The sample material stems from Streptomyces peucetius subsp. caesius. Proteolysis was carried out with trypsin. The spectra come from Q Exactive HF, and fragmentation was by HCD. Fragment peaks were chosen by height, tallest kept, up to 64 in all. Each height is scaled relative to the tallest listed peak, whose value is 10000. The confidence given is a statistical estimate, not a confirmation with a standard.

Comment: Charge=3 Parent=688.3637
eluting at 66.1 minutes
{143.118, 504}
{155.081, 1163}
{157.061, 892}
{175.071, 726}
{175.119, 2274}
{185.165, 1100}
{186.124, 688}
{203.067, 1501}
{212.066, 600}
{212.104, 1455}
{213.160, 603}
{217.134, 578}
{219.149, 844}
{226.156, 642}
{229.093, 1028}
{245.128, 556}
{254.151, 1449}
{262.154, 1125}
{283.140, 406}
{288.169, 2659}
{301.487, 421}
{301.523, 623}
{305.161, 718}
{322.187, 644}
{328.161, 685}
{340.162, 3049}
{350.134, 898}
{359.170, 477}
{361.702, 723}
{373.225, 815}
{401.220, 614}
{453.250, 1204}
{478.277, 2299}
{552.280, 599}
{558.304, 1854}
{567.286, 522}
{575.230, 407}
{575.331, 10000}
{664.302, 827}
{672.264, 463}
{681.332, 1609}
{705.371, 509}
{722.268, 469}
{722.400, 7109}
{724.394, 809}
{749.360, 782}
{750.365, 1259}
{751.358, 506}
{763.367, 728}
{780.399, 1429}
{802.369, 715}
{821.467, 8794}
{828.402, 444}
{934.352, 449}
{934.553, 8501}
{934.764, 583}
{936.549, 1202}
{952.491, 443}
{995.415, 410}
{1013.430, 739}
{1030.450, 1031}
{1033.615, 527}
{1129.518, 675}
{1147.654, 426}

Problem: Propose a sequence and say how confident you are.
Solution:
1. SDFPNQINNVLVFPGVFR | confident

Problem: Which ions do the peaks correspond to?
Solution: internal PG 155.081, a2+ 175.071, y1+ 175.119, internal VL-CO 185.165, b2+ 203.067, internal PN 212.104, internal VL 213.160, internal FP-CO 217.134, internal NN 229.093, internal FP 245.128, internal PGV 254.151, y5++ 288.169, y2-NH3+ 305.161, y2+ 322.187, internal NNV 328.161, internal PNQ 340.162, b3+ 350.134, internal FPN 359.170, y6++ 361.702, internal VFPG 401.220, y4+ 478.277, y5-NH3+ 558.304, internal PNQIN 567.286, y5+ 575.331, b6-NH3+ 672.264, internal PNQINN 681.332, y6-NH3+ 705.371, y6+ 722.400, b7+ 802.369, y7+ 821.467, y8+ 934.553, b9-NH3+ 1013.430, b9+ 1030.450, y9+ 1033.615, b10+ 1129.518, y10+ 1147.654

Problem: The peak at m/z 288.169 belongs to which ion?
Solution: The m/z 288.169 peak is y5++, meaning the last 5 residues (PGVFR), charge 2+.

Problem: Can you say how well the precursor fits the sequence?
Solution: Using the theoretical m/z of 688.3618, one obtains an error of +2.7 ppm.

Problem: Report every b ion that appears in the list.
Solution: b2, b3, b7, b9 and b10.

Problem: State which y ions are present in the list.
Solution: y1, y2, y4, y5, y6, y7, y8, y9 and y10.